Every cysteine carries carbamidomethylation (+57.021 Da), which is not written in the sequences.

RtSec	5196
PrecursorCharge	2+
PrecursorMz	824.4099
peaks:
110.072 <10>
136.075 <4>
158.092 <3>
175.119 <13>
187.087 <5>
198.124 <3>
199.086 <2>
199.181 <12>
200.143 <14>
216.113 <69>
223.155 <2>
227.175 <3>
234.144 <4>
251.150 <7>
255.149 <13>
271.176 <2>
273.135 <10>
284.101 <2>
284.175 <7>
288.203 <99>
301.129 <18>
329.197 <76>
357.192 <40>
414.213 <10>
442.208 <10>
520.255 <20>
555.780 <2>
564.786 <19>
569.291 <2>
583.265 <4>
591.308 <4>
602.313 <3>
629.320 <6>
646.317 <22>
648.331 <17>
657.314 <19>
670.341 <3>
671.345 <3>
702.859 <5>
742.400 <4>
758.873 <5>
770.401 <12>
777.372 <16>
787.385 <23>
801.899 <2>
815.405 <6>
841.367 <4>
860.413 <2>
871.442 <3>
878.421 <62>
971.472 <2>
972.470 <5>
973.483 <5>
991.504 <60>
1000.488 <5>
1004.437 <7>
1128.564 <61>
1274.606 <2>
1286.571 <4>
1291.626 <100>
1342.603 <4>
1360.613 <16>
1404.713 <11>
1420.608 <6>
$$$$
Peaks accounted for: 175.119 = y(1), 648.331 = y(5), 777.372 = y(6), 878.421 = y(7), 991.504 = y(8), 1128.564 = y(9), 564.786 = y(9)^2+, 1291.626 = y(10), 646.317 = y(10)^2+, 158.092 = y(1)-NH3, 860.413 = y(7)-H2O, 555.780 = y(9)-H2O^2+, 1274.606 = y(10)-NH3, 223.155 = internal HL-CO, 251.150 = internal HL, 273.135 = internal YH-CO, 301.129 = internal YH, 414.213 = internal YHL, 110.072 = immonium H, 136.075 = immonium Y
Shortlist:
1. LNQYHLTEQAHHR via the M+1 peak, probability 85%
2. anything else, probability 15%
Modifications: none; Monoisotopic mass: 1645.8073 Da; Backbone bonds with an ion: 7 of 12; Precursor neutral mass: 1646.805 Da (M+1 peak); Stretches of unproven order: L1-Q3, Q9-H12

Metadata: The biological source of the sample is Homo sapiens. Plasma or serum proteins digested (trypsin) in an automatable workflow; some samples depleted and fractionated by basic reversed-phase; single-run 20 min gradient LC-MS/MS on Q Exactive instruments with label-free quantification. Sample details: extract: depleted plasma, basic reversed-phase peptide fraction; fraction: 4. Dissociation method: HCD.